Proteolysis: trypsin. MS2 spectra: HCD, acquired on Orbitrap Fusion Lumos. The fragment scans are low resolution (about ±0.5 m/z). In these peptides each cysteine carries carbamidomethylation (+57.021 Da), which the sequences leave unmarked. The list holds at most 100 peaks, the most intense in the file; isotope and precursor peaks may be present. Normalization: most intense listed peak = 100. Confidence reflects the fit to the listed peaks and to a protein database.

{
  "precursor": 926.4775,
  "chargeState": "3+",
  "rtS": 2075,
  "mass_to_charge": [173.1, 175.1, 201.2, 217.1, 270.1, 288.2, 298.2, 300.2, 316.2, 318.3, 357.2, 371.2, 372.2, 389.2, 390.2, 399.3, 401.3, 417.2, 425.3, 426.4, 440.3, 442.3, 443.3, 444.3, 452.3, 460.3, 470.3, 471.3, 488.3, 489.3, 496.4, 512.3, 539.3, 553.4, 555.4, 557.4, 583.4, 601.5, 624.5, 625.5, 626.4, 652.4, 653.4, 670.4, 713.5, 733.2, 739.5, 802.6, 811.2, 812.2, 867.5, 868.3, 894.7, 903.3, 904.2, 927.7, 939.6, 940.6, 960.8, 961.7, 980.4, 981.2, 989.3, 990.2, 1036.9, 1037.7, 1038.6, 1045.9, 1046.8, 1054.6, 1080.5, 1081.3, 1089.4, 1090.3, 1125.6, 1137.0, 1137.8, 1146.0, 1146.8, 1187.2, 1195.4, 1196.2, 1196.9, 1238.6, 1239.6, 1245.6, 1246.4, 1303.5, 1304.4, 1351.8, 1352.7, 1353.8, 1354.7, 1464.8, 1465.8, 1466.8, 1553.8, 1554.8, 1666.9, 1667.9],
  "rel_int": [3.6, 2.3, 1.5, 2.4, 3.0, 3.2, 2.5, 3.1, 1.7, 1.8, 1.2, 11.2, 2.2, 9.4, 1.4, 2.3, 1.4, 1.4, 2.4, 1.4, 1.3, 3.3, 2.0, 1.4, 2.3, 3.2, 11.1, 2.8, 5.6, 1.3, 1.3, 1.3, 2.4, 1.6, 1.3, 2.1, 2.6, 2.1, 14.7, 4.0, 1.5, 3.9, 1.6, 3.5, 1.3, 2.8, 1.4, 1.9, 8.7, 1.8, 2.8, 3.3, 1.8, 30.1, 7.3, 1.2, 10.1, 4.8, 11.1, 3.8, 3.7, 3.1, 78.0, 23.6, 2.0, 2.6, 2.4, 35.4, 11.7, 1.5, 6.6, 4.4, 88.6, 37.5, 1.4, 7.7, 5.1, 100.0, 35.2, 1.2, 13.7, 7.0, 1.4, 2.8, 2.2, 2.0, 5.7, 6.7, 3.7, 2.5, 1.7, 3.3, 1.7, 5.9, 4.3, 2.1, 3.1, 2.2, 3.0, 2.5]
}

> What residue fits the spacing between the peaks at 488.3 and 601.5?
Gap 113.2: leucine or isoleucine (L/I), residue mass 113.1.

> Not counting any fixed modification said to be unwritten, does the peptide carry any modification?
No modifications to list.

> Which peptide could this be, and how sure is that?
- ATDTVLSIGDAIRPGANADSLDQAHLR, near certain, 99%

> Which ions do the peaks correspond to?
1146.0 y(22)++, 1089.4 y(21)++, 989.3 y(19)++, 1045.9 y(20)++, 903.3 y(17)++, 624.5 y(5)+, 1195.4 y(23)++, 371.2 b(4)-H2O+, 960.8 y(18)++, 470.3 b(5)-H2O+ or y(8)++, 939.6 y(8)+, 389.2 b(4)+, 811.2 y(15)++, 1303.5 y(25)++, 1464.8 y(14)+, 488.3 b(5)+, 940.6 y(8)+ M+1, 1465.8 y(14)+ M+1, 625.5 y(5)+ M+1, 173.1 b(2)+, 670.4 b(7)-H2O+, 1353.8 y(26)++, 460.3 a(5)+, 270.1 b(3)-H2O+, 867.5 y(16)++, 733.2 y(14)++, 583.4 b(6)-H2O+, 425.3 y(3)+, 175.1 y(1)+, 372.2 b(4)-H2O+ M+1, 601.5 b(6)+, 390.2 b(4)+ M+1, 489.3 b(5)+ M+1

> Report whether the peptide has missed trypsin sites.
No.